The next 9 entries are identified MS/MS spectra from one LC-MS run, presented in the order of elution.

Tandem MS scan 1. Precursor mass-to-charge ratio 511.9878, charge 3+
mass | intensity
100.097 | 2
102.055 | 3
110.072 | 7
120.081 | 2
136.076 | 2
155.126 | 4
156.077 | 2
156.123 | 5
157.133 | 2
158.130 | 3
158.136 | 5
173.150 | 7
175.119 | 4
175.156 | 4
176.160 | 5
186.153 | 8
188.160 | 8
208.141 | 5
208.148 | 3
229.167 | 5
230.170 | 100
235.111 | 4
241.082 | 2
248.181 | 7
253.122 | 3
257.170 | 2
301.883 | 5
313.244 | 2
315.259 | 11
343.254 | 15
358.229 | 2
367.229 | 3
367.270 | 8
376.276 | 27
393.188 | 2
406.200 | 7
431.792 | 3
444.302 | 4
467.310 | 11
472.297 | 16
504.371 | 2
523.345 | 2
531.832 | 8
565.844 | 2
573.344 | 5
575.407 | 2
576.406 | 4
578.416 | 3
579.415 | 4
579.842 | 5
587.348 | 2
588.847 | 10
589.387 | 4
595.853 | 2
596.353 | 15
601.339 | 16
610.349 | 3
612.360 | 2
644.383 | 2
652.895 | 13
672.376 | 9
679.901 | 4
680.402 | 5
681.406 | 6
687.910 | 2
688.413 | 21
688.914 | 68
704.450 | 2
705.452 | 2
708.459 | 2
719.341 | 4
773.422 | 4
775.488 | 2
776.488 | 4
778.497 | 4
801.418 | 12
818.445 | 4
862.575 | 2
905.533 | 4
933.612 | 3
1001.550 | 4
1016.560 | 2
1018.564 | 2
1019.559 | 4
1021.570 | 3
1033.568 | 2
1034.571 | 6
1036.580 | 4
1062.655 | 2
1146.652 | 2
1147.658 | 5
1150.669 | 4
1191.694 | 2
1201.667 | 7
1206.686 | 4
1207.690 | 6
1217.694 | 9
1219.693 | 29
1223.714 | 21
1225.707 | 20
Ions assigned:
y_1 +K[+229.1629] 376.28
y_2²⁺ +K[+229.1629] 367.27
y_3 +E 862.58
y_3²⁺ 431.79
y_4 +A 933.61
y_4²⁺ 467.31
y_5 +Q[+0.9840] 1062.66
y_5²⁺ 531.83
y_6 +E 1191.69
y_6²⁺ 596.35
b_1 +[+229.1629]-L 343.25
b_2 +E 472.30
b_3 +Q[+0.9840] 601.34
b_4 +A 672.38
b_5 +E 801.42
b_6²⁺ +K[+229.1629] 579.84
y_6-H2O²⁺ 587.35
a_1 315.26
a_2 444.30
a_3 573.34
a_4 644.38
a_5 773.42
imm(E) 102.06
tag ion 230.17
Peptide: [+229.1629]-LEQ[+0.9840]AEK[+229.1629]K[+229.1629] (0.99)

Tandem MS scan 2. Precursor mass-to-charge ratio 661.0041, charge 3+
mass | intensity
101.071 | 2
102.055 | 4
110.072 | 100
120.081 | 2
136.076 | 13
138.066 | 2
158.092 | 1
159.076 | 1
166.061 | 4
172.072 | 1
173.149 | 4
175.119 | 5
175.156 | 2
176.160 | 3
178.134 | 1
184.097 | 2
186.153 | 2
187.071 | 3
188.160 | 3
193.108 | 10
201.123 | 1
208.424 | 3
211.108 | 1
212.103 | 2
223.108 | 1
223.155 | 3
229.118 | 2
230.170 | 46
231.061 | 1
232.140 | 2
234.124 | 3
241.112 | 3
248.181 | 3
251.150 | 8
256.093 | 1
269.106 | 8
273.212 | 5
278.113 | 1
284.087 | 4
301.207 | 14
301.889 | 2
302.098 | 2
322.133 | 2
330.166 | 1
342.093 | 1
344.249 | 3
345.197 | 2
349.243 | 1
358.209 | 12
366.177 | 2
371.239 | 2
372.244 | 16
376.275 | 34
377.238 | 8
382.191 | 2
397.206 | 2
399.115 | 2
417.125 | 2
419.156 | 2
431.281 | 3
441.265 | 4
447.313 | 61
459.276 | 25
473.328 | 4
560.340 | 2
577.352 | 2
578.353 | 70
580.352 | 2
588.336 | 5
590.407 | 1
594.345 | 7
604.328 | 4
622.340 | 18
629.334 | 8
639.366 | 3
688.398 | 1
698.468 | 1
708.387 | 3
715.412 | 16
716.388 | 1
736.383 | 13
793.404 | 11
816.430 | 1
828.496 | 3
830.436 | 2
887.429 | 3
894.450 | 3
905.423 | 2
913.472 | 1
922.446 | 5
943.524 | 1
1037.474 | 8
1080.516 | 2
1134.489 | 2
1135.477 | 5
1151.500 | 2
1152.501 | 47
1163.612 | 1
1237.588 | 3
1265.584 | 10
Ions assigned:
y_1 +K[+229.1629] 376.28
y_2 +A 447.31
y_3 +M 578.35
y_4 +H 715.41
y_4²⁺ 358.21
y_5 +L 828.50
y_6 +D 943.52
b_1 +[+229.1629]-A 301.21
b_2 +A 372.24
b_3 +S 459.28
b_4 +Y 622.34
b_5 +N 736.38
b_6 +G 793.40
b_7 +E 922.45
b_8 +D 1037.47
b_9 +D 1152.50
b_10 +L 1265.58
y_3-H2O 560.34
b_3-H2O 441.27
b_4-H2O 604.33
b_7-NH3 905.42
b_9-H2O 1134.49
b_9-NH3 1135.48
a_1 273.21
a_2 344.25
a_3 431.28
a_4 594.35
a_5 708.39
a_7 894.45
a_10 1237.59
internal-AS 159.08
internal-NG 172.07
internal-GE 187.07
internal-DL-CO 201.12
internal-LH-CO 223.16
internal-DL 229.12
internal-DD 231.06
internal-HM-CO 241.11
internal-LH 251.15
internal-HM 269.11
internal-YN 278.11
internal-GED-H2O 284.09
internal-GED 302.10
internal-DLH 366.18
internal-LHM 382.19
internal-GEDD 417.13
imm(E) 102.06
imm(H) 110.07
imm(Y) 136.08
tag ion 230.17
Peptide: [+229.1629]-AASYNGEDDLHMAK[+229.1629] via the M+1 peak (0.99)

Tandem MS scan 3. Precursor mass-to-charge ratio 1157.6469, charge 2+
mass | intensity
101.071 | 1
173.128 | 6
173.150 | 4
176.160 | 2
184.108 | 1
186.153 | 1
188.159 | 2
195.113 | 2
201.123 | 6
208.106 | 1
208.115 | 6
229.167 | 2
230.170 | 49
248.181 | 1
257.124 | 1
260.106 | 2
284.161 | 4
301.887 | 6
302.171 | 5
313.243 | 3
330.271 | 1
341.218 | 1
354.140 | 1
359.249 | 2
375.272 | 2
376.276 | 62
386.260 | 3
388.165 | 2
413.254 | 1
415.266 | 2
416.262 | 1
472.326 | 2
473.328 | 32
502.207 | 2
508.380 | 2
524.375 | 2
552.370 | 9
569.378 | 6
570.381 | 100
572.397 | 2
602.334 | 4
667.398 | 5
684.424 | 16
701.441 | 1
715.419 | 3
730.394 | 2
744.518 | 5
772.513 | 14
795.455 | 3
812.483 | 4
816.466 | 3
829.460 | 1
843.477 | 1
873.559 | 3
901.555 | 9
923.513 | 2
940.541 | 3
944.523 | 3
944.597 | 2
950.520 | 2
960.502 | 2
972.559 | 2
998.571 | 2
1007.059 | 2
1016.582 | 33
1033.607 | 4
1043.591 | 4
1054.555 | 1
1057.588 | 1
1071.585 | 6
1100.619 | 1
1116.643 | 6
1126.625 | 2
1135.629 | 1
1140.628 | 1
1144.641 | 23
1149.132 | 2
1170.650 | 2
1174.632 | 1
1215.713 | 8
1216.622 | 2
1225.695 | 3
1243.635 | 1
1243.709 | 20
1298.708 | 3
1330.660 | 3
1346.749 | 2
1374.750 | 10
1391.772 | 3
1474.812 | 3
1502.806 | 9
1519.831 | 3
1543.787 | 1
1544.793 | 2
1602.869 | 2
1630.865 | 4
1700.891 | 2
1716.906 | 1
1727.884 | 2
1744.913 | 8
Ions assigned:
y_1 +K[+229.1629] 376.28
y_2 +P 473.33
y_3 +P 570.38
y_4 +N 684.42
y_5 +Q 812.48
y_6 +Q 940.54
y_7 +M 1071.59
y_8 +V 1170.65
y_9 +Q 1298.71
y_12²⁺ +K[+229.1629]ED 950.52
y_13²⁺ +I 1007.06
y_14²⁺ +T 1057.59
b_2 +TV 201.12
b_3 +T 302.17
b_5 +IK[+229.1629] 772.51
b_6 +E 901.56
b_7 +D 1016.58
b_8 +Q 1144.64
b_9 +V 1243.71
b_10 +M 1374.75
b_11 +Q 1502.81
b_12 +Q 1630.87
b_13 +N 1744.91
y_1-NH3 359.25
y_3-H2O 552.37
y_4-NH3 667.40
y_5-NH3 795.46
y_6-NH3 923.51
y_7-NH3 1054.56
b_3-H2O 284.16
b_7-H2O 998.57
b_8-H2O 1126.63
b_9-H2O 1225.70
b_13-NH3 1727.88
a_2 173.13
a_5 744.52
a_6 873.56
a_8 1116.64
a_9 1215.71
a_10 1346.75
a_11 1474.81
a_12 1602.87
a_13 1716.91
p-NH3²⁺ 1149.13
internal-PP 195.11
internal-QQ 257.12
internal-MQ 260.11
internal-MQQ 388.17
internal-MQQN 502.21
internal-TIK[+229.1629] 572.40
internal-K[+229.1629]ED 602.33
internal-TIK[+229.1629]E 701.44
internal-IK[+229.1629]ED 715.42
internal-K[+229.1629]EDQ 730.39
imm(Q) 101.07
tag ion 230.17
Peptide: TVTIK[+229.1629]EDQVMQQNPPK[+229.1629] (0.99)

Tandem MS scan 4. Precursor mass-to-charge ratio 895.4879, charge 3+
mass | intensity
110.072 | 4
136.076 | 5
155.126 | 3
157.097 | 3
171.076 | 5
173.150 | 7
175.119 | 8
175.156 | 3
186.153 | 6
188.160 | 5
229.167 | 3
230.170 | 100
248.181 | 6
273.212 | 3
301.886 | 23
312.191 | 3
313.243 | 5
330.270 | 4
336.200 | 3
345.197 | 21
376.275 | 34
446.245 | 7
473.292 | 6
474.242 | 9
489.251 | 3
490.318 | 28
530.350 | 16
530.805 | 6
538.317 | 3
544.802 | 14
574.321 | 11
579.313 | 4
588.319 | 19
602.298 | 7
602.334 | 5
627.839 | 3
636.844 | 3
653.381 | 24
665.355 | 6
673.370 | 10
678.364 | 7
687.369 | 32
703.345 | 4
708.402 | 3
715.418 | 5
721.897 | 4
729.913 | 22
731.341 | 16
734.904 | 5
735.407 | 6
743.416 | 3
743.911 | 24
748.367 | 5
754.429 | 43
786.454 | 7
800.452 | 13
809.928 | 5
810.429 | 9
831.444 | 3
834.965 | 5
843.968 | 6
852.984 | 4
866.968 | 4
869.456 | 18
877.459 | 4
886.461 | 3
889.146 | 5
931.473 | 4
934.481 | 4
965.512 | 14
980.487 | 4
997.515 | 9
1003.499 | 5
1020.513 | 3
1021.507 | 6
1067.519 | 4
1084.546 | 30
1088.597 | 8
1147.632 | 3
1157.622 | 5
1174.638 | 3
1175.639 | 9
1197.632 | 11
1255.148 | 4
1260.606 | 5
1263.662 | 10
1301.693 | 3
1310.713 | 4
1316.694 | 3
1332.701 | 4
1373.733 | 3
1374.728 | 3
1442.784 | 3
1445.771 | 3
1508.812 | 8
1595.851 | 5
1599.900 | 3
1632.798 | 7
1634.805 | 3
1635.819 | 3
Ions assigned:
y_1 +K[+229.1629] 376.28
y_2 +N 490.32
y_3 +Y 653.38
y_4 +T 754.43
y_5 +D 869.46
y_6 +Q 997.52
y_7 +S 1084.55
y_8 +L 1197.63
y_9 +L 1310.71
y_11 +PT 1508.81
y_12 +S 1595.85
b_1 +[+229.1629]-D 345.20
b_2 +E 474.24
b_3 +Q 602.30
b_4 +E 731.34
b_5 +K[+229.1629] 1088.60
b_5²⁺ 544.80
b_6 +S 1175.64
b_6²⁺ 588.32
b_7²⁺ +P 636.84
b_8 +T 1373.73
b_8²⁺ 687.37
b_9²⁺ +L 743.91
b_10 +L 1599.90
b_10²⁺ 800.45
b_11²⁺ +S 843.97
b_13²⁺ +QD 965.51
y_2-NH3 473.29
y_6-NH3 980.49
y_7-NH3 1067.52
b_6-H2O 1157.62
b_6-H2O²⁺ 579.31
b_7-H2O²⁺ 627.84
b_8-H2O²⁺ 678.36
b_9-H2O²⁺ 734.90
b_11-H2O²⁺ 834.97
a_2 446.25
a_4 703.35
a_6 1147.63
p-H2O³⁺ 889.15
internal-PTL 312.19
imm(Y) 136.08
tag ion 230.17
b_9-H2O²⁺+i 735.41
b_8+i 1374.73
Peptide: [+229.1629]-DEQEK[+229.1629]SPTLLSQDTYNK[+229.1629] via the M+1 peak (0.99)

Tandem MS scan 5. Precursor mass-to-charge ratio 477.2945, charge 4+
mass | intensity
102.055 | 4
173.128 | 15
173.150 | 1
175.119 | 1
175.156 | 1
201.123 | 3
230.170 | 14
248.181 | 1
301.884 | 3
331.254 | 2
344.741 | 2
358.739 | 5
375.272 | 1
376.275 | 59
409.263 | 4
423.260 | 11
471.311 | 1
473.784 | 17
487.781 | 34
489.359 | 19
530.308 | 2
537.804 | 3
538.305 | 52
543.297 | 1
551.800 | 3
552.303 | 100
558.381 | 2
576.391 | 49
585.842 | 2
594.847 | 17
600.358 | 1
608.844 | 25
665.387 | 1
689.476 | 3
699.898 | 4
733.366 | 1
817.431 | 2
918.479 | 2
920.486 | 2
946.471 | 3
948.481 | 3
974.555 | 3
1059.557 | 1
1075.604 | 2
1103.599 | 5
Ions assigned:
y_1 +K[+229.1629] 376.28
y_2 +L 489.36
y_3 +S 576.39
y_4 +I 689.48
b_2²⁺ +[+229.1629]-K[+229.1629]E 358.74
b_3²⁺ +E 423.26
b_4 +E 974.56
b_4²⁺ 487.78
b_5 +E 1103.60
b_5²⁺ 552.30
b_6²⁺ +L 608.84
b_7²⁺ +I 665.39
y_3-H2O 558.38
b_5-H2O²⁺ 543.30
b_8-H2O²⁺ 699.90
a_5 1075.60
internal-IS-CO 173.13
internal-IS 201.12
imm(E) 102.06
tag ion 230.17
Peptide: [+229.1629]-K[+229.1629]EEEELISLK[+229.1629] via the M+1 peak (0.99)

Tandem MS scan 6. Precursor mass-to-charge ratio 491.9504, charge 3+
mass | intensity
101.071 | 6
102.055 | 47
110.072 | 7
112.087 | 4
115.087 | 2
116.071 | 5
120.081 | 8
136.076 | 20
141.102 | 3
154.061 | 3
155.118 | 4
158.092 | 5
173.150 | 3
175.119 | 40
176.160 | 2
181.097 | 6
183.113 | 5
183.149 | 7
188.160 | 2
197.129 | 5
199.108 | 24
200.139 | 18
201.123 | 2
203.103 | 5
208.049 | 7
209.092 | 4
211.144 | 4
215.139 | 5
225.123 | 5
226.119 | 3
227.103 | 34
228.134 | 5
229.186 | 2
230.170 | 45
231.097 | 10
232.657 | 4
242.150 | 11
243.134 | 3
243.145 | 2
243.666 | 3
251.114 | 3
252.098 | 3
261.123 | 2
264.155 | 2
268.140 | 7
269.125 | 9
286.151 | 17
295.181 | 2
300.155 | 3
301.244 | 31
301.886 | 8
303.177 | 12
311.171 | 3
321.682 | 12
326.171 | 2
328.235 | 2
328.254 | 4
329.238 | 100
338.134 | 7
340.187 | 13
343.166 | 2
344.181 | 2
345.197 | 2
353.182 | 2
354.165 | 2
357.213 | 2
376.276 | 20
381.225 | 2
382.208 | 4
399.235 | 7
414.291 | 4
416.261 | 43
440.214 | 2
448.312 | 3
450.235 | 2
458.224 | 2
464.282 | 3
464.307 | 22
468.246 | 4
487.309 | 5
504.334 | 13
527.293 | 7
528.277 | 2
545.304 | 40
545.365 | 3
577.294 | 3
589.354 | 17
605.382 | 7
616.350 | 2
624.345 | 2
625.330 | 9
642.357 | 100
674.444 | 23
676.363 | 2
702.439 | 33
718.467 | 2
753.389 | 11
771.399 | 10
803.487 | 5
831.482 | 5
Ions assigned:
y_1 +R 175.12
y_2 +Q 303.18
y_3 +L 416.26
y_4 +E 545.30
y_5 +P 642.36
y_5²⁺ 321.68
y_6 +E 771.40
b_1 +[+229.1629]-V 329.24
b_3 +YP 589.35
b_4 +L 702.44
b_5 +E 831.48
y_1-NH3 158.09
y_2-NH3 286.15
y_3-NH3 399.24
y_4-H2O 527.29
y_4-NH3 528.28
y_5-H2O 624.35
y_5-NH3 625.33
y_6-H2O 753.39
a_1 301.24
a_2 464.31
a_4 674.44
a_5 803.49
internal-PL-CO 183.15
internal-EP-CO 199.11
internal-EP-H2O 209.09
internal-PL 211.14
internal-LE-CO 215.14
internal-LE-H2O 225.12
internal-EP 227.10
internal-LQ 242.15
internal-LE 243.13
internal-YP 261.12
internal-PLE 340.19
internal-PELQ 468.25
imm(Q) 101.07
imm(E) 102.06
imm(R-NH3) 112.09
imm(Y) 136.08
tag ion 230.17
Peptide: [+229.1629]-VYPLEPELQR via the M+1 peak (0.99)

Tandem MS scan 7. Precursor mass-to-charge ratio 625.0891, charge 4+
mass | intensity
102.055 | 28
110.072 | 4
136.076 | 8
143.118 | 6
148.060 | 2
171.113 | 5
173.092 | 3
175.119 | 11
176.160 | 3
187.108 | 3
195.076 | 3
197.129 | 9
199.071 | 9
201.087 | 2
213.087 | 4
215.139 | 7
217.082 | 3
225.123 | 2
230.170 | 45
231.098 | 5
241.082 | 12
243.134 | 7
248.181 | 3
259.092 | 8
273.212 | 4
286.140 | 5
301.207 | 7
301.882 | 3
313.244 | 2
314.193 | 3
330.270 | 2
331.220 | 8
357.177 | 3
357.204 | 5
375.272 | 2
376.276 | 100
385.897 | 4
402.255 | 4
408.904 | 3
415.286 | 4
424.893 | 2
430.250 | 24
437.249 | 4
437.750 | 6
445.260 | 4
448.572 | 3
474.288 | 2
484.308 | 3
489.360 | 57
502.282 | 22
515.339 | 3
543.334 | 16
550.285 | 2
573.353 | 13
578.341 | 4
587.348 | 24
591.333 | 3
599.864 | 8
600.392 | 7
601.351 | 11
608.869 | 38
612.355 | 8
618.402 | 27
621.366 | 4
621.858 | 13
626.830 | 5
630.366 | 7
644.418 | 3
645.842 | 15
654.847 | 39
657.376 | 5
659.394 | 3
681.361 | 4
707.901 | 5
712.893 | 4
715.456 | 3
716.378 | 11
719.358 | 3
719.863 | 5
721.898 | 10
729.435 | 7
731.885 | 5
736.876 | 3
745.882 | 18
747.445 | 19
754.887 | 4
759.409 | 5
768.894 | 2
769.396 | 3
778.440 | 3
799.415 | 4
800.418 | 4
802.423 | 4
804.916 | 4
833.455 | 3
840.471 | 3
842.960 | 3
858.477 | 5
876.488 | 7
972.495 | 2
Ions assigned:
y_1 +K[+229.1629] 376.28
y_2 +L 489.36
y_3 +E 618.40
y_4 +E 747.45
y_5 +E 876.49
b_1 +[+229.1629]-A 301.21
b_2 +E 430.25
b_7²⁺ 587.35
y_3-H2O 600.39
y_4-H2O 729.44
y_5-H2O 858.48
b_7-H2O²⁺ 578.34
a_1 273.21
a_2 402.26
internal-GDL 286.14
imm(E) 102.06
tag ion 230.17
Peptide: [+229.1629]-AEVAESK[+229.1629]C[+57.0215]GDLEEELK[+229.1629] via the M+3 peak (0.99)

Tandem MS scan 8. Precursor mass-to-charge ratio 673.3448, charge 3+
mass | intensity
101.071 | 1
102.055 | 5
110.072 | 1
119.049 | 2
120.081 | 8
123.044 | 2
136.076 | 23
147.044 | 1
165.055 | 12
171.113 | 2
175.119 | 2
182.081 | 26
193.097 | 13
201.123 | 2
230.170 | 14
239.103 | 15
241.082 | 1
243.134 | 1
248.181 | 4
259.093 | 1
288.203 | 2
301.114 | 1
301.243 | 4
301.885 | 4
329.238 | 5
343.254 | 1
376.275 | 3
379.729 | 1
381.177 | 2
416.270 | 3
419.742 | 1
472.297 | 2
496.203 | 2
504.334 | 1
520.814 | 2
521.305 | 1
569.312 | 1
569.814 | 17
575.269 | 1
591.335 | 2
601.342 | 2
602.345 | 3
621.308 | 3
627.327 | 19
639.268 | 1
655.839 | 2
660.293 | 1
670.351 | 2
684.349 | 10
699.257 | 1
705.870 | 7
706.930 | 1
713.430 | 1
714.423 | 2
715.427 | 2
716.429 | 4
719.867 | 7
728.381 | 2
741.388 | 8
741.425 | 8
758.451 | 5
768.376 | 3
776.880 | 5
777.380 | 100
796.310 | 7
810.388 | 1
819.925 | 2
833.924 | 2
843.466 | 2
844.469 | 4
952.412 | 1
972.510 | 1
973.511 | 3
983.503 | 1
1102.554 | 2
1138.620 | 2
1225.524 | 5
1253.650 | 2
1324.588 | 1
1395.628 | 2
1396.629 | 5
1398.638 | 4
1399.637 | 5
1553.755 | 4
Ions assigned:
y_1 +Y 182.08
y_2 +G 239.10
b_1 +[+229.1629]-V 329.24
b_2 +S 416.27
b_3 +W 602.35
b_4 +R 758.45
b_4²⁺ 379.73
b_8 1138.62
b_8²⁺ 569.81
b_9 +D 1253.65
b_9²⁺ 627.33
b_10²⁺ +G 655.84
b_11²⁺ +G 684.35
b_12²⁺ +A 719.87
b_13 +D 1553.76
b_13²⁺ 777.38
b_14²⁺ +I 833.92
y_14-NH3 1399.64
b_4-NH3 741.43
b_5-NH3²⁺ 419.74
b_13-H2O²⁺ 768.38
a_1 301.24
internal-LG 171.11
internal-DGGA 301.11
internal-PPAD 381.18
internal-PPADD 496.20
imm(Y) 136.08
tag ion 230.17
Peptide: [+229.1629]-VSWRPPADDGGADILGY (0.99)

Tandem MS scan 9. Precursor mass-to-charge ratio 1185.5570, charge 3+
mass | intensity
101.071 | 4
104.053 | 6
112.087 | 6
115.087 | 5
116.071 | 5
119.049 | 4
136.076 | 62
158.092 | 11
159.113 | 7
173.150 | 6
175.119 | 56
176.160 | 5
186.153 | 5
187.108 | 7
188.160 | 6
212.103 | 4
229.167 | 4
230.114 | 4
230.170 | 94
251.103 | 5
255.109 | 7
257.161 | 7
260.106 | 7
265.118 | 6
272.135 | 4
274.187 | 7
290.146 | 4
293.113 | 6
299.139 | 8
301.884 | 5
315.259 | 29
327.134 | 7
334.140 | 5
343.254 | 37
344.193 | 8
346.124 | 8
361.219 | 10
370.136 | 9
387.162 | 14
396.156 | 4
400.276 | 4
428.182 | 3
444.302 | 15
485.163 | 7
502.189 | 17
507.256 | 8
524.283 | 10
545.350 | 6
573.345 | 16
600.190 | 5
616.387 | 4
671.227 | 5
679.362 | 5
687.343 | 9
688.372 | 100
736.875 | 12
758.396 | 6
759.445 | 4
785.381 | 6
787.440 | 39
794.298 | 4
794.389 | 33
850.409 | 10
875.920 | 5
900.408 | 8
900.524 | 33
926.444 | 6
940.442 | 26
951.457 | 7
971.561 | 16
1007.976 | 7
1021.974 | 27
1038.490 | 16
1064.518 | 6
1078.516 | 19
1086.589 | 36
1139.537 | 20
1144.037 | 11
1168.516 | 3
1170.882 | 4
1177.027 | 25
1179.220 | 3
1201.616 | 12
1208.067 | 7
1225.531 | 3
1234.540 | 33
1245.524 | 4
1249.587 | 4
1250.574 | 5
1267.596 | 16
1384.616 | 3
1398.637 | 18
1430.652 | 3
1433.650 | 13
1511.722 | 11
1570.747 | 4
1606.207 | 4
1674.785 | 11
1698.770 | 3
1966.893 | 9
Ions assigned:
y_1 +R 175.12
y_2 +V 274.19
y_3 +S 361.22
y_4 +Y 524.28
y_5 +Y 687.34
y_6 +Y 850.41
y_7 +T 951.46
y_8 +S 1038.49
y_9 +T 1139.54
y_10 +Q 1267.60
y_11 +M 1398.64
y_12 +L 1511.72
y_13 +Y 1674.79
y_15 +YE 1966.89
y_18²⁺ +RDD 1177.03
y_19²⁺ +D 1234.54
y_23²⁺ 1433.65
y_26²⁺ +TED 1606.21
b_1 +[+229.1629]-L 343.25
b_2 +T 444.30
b_3 +E 573.35
b_4 +D 688.37
b_5 +V 787.44
b_6 +L 900.52
b_7 +A 971.56
b_8 +D 1086.59
b_9 +D 1201.62
b_10²⁺ +R 679.36
b_11²⁺ +D 736.88
b_12²⁺ +D 794.39
b_13²⁺ +Y 875.92
b_14²⁺ +E 940.44
b_15²⁺ +Y 1021.97
b_16²⁺ +L 1078.52
b_17²⁺ +M 1144.04
b_18²⁺ +Q 1208.07
y_1-NH3 158.09
y_2-NH3 257.16
y_3-NH3 344.19
y_4-NH3 507.26
y_10-H2O 1249.59
y_10-NH3 1250.57
y_18-NH3²⁺ 1168.52
y_19-H2O²⁺ 1225.53
b_12-NH3 1570.75
b_12-H2O²⁺ 785.38
a_1 315.26
a_3 545.35
a_5 759.45
p-H2O³⁺ 1179.22
internal-SV-CO 159.11
internal-SV 187.11
internal-QT-H2O 212.10
internal-QT 230.11
internal-YS 251.10
internal-MQ 260.11
internal-TY 265.12
internal-DR 272.14
internal-YE 293.11
internal-YY-CO 299.14
internal-YY 327.13
internal-TED 346.12
internal-DDR 387.16
internal-TYY 428.18
internal-DDRD 502.19
imm(Q) 101.07
imm(M) 104.05
imm(R-NH3) 112.09
imm(Y) 136.08
tag ion 230.17
Peptide: [+229.1629]-LTEDVLADDRDDYEYLMQTSTYYYSVR via the M+1 peak (0.99)

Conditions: The sample analysed here came from Mus musculus. Proteins were cut into peptides with trypsin. Instrument and fragmentation method: Q Exactive HF, HCD.